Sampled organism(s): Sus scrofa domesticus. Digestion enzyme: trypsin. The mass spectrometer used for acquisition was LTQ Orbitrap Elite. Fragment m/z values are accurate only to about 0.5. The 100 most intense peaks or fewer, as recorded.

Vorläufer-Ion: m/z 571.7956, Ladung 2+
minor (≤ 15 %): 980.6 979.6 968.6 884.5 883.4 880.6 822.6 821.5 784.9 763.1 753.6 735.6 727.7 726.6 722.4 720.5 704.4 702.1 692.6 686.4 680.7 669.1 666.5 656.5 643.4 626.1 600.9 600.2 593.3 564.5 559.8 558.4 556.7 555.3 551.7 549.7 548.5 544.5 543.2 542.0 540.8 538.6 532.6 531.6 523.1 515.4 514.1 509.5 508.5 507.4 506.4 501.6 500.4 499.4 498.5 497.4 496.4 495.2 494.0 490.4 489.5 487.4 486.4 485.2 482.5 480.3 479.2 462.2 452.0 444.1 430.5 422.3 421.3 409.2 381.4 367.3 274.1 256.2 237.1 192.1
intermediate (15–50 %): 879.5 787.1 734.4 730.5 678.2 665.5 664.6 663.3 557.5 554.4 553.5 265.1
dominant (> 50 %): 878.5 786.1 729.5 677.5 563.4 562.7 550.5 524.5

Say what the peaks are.
274.1 [y2 +VR] | 421.3 [y3 +F] | 550.5 [y4 +E] | 663.3 [y5 +L] | 734.4 [y6 +A] | 821.5 [y7 +S] | 878.5 [y8 +G] | 979.6 [y9 +T] | 490.4 [y9++] | 265.1 [b2 +YT] | 409.2 [b4 +GS] | 480.3 [b5 +A] | 593.3 [b6 +L] | 722.4 [b7 +E] | 968.6 [b9 +FV] | 256.2 [y2-H2O] | 462.2 [b5-H2O] | 704.4 [b7-H2O] | 237.1 [a2] | 562.7 [precursor-H2O++] | 422.3 [y3 M+1] | 551.7 [y4 M+1] | 735.6 [y6 M+1] | 822.6 [y7 M+1] | 879.5 [y8 M+1] | 980.6 [y9 M+1]

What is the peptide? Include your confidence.
YTGSALEFVR
Confidence: secure, 99%

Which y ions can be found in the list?
y2, y3, y4, y5, y6, y7, y8 and y9.